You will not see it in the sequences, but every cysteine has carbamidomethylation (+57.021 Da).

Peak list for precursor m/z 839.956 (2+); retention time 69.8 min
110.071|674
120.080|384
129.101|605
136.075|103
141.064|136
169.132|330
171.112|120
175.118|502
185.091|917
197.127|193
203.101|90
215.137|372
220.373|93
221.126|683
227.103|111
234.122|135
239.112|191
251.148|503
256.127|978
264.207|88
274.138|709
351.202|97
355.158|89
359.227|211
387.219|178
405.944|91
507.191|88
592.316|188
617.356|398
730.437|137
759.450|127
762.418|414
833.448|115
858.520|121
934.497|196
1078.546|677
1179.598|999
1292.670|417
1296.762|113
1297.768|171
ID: TTALITGSTAGLGAAFAR
Certainty: 99%
Backbone bonds with an ion: 10 of 17
From protein: Dehydrogenase (SCO4764, O86803)
Position in protein: 2-19
Species: Streptomyces coelicolor
Assignments:
* 1179.598 = y13
* 256.127 = b3-18
* 185.091 = b2-18
* 274.138 = b3
* 1078.546 = y12
* 175.118 = y1
* 1292.670 = y14
* 762.418 = y8
* 120.080 = Imm-F
* 215.137 = internal IT
* 359.227 = a4
* 934.497 = y10
* 197.127 = internal IT-18
* 592.316 = y6
* 387.219 = b4
* 171.112 = internal GL
* 833.448 = y9
* 203.101 = b2

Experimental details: Sample source (organism): Streptomyces coelicolor A3(2). The study tests whether the antibiotic-responsive transcription factor WblC (WhiB7) changes the protein composition of ribosomes during tetracycline stress in Streptomyces coelicolor. 70S ribosome fractions from untreated wild type, tetracycline-treated wild type and tetracycline-treated ΔwblC cells were compared by label-free quantitative proteomics. The sample: strain: A3(2); material: 70S ribosome fraction; genotype: wblC deletion mutant; treatment: tetracycline; dose: 0.25 µg/ml; time: 2 h. The protease here was trypsin. These are HCD spectra acquired on Q Exactive.